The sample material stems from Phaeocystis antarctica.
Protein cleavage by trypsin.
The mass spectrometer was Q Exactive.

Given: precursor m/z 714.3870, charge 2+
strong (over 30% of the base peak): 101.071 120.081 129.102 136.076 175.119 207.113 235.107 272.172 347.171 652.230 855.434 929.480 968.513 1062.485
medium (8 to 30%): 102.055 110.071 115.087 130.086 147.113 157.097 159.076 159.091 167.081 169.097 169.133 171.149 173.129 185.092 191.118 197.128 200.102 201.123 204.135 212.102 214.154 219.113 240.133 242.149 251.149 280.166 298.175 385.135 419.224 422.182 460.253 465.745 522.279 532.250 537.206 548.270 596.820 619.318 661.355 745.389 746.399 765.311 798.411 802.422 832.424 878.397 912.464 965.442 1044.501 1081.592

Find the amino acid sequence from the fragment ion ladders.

The precursor ion (m/z 714.3870, charge 2+) has a neutral mass of 1426.759 Da.

y ladder from the C-terminus, baseline water + proton = 19.018:
y1 147.113: +128.095 = K
y2 204.135: +57.022 = G
y4 419.224: +215.089 = a gap that fits N + T, or Q + S (order open)
y5 548.270: +129.046 = E
y6 661.355: +113.085 = L/I
y7 798.411: +137.056 = H
y8 855.434: +57.023 = G
y9 968.513: +113.079 = L/I
y10 1081.592: +113.079 = L/I
Mass difference, last y ion to MH+: 346.17 = a stretch of undetermined residues

Reading the b ions from the N-terminus, with a proton (1.007) as the start:
b2 219.113: +218.106 = a gap that fits A + F (order open)
b3 347.171: +128.058 = Q
b4 460.253: +113.082 = L/I

So far the sequence reads <gap 218.106>QLLGHLE<gap 215.089>GK, with masses in place of the unread parts. L stands for leucine or isoleucine, which have the same mass.

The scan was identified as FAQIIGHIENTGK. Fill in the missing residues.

218.106 Da is FA, whose residues add up to 218.106.
215.089 Da is NT, whose residues add up to 215.091.
Total: 1426.757 Da calculated, 1426.759 Da from the precursor.

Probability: 0.99
Fragment assignments:
immonium Q: 101.071
immonium E: 102.055
immonium H: 110.071
immonium F: 120.081
y1-H2O: 129.102
y1-NH3: 130.086
y1: 147.113
a2: 191.118
y2: 204.135
b2: 219.113
b3: 347.171
y4: 419.224
b4: 460.253
y5: 548.270
y11-NH3++: 596.820
y6: 661.355
y7: 798.411
y8: 855.434
y9: 968.513
y10: 1081.592